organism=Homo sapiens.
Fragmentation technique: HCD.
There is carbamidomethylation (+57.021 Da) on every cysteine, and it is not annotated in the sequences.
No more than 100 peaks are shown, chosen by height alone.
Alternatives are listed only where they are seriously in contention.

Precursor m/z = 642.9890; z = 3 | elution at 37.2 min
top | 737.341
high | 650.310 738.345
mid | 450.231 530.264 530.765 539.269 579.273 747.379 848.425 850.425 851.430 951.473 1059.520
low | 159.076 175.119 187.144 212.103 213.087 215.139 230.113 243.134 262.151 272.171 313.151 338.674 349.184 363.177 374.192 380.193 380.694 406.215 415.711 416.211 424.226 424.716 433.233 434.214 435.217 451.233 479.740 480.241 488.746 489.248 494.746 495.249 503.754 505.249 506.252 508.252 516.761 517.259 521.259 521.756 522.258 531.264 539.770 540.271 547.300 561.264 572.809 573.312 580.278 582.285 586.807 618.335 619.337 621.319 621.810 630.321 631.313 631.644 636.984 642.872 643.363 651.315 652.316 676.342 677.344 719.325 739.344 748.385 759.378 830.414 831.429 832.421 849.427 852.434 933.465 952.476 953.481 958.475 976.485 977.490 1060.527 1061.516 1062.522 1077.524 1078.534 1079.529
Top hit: APGHAALETQTLSAETSSR (confident, 99%)
Modifications: none
Chemical formula: C79H131N25O31
Matched intensity: 85%
Bonds covered: 15 of 18
Protein: Mucin-20 (MUC20, Q8N307)
Taxon: Homo sapiens
Precursor neutral mass: 1925.945 Da
Order taken from the database: A1-H4
Ion assignments: 737.341 (y_7+); 650.310 (y_6+); 738.345 (y_7+ M+1); 850.425 (y_8+); 579.273 (y_5+); 951.473 (y_9+); 747.379 (b_8+); 530.264 (b_11-H2O++); 450.231 (y_4+); 530.765 (b_11-H2O++ M+1); 539.269 (b_11++); 848.425 (b_9+); 1059.520 (b_11-H2O+); 851.430 (y_8+ M+1); 618.335 (b_7+); 651.315 (y_6+ M+1); 952.476 (y_9+ M+1); 434.214 (b_5+); 976.485 (b_10+); 830.414 (b_9-H2O+); 230.113 (internal-TQ); 212.103 (internal-TQ-H2O); 415.711 (b_9-H2O++); 739.344 (y_7+ M+2); 748.385 (b_8+ M+1); 1077.524 (b_11+); 488.746 (b_10++); 531.264 (b_11-H2O++ M+2); 580.278 (y_5+ M+1); 539.770 (b_11++ M+1); 1060.527 (b_11-H2O+ M+1); 719.325 (y_7-H2O+); 363.177 (b_4+); 479.740 (b_10-H2O++); 187.144 (internal-TL-CO); 349.184 (y_3+); 505.249 (b_6+); 849.427 (b_9+ M+1); 424.716 (b_9++); 374.192 (b_8++); 451.233 (y_4+ M+1); 547.300 (internal-PGHAAL); 480.241 (b_10-H2O++ M+1); 215.139 (internal-TL); 1078.534 (b_11+ M+1); 175.119 (y_1+); 1079.529 (b_11+ M+2); 977.490 (b_10+ M+1); 958.475 (b_10-H2O+); 852.434 (y_8+ M+2); 933.465 (y_9-H2O+); 416.211 (b_9-H2O++ M+1); 619.337 (b_7+ M+1); 489.248 (b_10++ M+1); 832.421 (y_8-H2O+); 953.481 (y_9+ M+2); 1061.516 (y_10-H2O+); 630.321 (b_13-H2O++); 1062.522 (y_10-H2O+ M+1); 540.271 (b_11++ M+2); 262.151 (y_2+); 582.285 (y_11-NH3++); 561.264 (y_5-H2O+); 636.984 (precursor-H2O+++); 159.076 (internal-SA); 435.217 (b_5+ M+1); 243.134 (internal-LE); 586.807 (b_12-H2O++); 652.316 (y_6+ M+2); 506.252 (b_6+ M+1)